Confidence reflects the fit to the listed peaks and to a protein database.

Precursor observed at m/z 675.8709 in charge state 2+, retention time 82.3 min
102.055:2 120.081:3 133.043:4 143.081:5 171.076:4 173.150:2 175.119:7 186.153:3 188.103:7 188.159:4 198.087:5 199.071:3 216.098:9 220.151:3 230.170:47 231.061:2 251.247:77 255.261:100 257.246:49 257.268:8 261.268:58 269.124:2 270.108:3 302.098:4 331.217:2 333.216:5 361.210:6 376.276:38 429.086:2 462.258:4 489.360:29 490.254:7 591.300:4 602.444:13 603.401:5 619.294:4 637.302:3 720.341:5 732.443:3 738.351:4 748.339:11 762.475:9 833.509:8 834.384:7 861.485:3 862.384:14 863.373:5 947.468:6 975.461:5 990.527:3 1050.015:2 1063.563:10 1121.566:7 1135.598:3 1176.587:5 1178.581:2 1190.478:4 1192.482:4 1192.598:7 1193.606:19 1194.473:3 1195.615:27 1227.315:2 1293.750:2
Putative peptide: (+229.16)-MEEENIK(+229.16)
Probability: 0.99
Mods: a TMT 6/10/11-plex tag on the N-terminus and a TMT 6/10/11-plex tag on K7; Chemical formula: C52[13C]8H101N11[15N]2O19S; Mass error: +0.4 ppm; Explained intensity: 29%; Protein match: Meiosis-specific nuclear structural protein 1 (MGAL_10B002829, A0A8B6FQY4); Protein positions: 298-304; Taxon: Mytilus galloprovincialis
Peak identities: 102.055 is immonium E | 230.170 is cleaved tag | 333.216 is a1+ | 361.210 is b1+ | 376.276 is y1+ | 462.258 is a2+ | 489.360 is y2+ | 490.254 is b2+ | 591.300 is a3+ | 603.401 is y3+ | 619.294 is b3+ | 720.341 is a4+ | 732.443 is y4+ | 748.339 is b4+ | 834.384 is a5+ | 861.485 is y5+ | 862.384 is b5+ | 947.468 is a6+ | 975.461 is b6+ | 990.527 is y6+

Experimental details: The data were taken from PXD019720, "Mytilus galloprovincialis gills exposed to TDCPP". Organism(s): Mytilus galloprovincialis. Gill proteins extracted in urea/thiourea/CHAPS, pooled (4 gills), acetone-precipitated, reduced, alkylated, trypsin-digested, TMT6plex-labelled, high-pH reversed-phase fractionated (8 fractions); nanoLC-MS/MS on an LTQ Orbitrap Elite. Conditions of this sample: run type: fraction series; material: gills; mixed conditions: control, solvent control (acetone) and TDCPP 10 µg/L at 7 and 28 days; extract: high pH reversed-phase peptide fraction; fraction: fraction 1. The digestion used trypsin. The experiment used LTQ Orbitrap Elite as its mass spectrometer.